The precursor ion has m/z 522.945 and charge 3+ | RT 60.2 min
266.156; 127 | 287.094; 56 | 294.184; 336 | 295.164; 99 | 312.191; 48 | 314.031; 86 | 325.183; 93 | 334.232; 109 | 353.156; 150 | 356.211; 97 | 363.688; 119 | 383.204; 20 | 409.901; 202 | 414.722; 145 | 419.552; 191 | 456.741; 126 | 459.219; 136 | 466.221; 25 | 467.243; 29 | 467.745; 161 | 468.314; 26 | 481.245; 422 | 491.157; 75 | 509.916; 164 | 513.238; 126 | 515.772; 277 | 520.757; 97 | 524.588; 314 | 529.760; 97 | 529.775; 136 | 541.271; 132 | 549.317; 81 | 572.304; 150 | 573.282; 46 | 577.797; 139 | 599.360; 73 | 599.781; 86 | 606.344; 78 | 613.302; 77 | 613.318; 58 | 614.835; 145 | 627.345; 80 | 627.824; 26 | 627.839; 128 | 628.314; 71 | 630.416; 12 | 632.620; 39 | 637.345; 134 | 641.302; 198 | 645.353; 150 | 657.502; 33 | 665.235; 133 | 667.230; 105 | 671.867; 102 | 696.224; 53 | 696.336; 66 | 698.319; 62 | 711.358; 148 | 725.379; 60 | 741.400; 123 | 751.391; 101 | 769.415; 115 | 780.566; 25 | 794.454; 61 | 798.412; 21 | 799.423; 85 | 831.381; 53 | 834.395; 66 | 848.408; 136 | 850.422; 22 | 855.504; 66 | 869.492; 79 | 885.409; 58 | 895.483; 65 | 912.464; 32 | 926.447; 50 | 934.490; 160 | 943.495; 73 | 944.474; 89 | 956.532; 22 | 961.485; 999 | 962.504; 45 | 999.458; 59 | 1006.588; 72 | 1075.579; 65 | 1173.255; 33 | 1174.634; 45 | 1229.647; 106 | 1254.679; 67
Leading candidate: KHSQFIGYPITLY, probability 50% / KHSQFLGYPITLY, probability 50%
Leucine and isoleucine cannot be told apart here.
Precursor neutral mass: 1565.813 Da
Peak assignments, assuming the first:
* 266.156 = b2
* 295.164 = y2
* 312.191 = internal PIT
* 353.156 = internal HSQ
* 481.245 = b4
* 520.757 = b9-H2O++
* 529.775 = b9++
* 577.797 = b10-NH3++
* 606.344 = y5
* 627.839 = b11-H2O++
* 628.314 = b5
* 711.358 = y12-NH3++
* 741.400 = b6
* 751.391 = y6-H2O
* 769.415 = y6
* 798.412 = b7
* 943.495 = b8-H2O
* 944.474 = b8-NH3
* 961.485 = b8
* 1254.679 = b11-H2O

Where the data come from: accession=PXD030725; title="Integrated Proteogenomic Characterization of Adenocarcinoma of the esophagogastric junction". Material from Homo sapiens was analysed. Recorded for this sample: material: esophagogastric junction tissue. Enzyme used for proteolysis: trypsin. MS used: autoflex.